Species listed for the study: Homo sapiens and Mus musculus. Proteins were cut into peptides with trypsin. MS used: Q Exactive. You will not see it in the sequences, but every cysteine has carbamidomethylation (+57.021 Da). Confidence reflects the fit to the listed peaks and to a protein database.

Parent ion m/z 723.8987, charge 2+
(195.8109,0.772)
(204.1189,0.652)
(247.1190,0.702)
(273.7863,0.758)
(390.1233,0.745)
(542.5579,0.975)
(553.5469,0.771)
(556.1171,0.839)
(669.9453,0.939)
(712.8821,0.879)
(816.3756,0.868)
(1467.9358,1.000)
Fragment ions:
816.38,b7
ID: AETQEEKTVKKR
Probability correct: 0.60
Alternative assignments: other (0.40)
Neutral mass: 1445.783 Da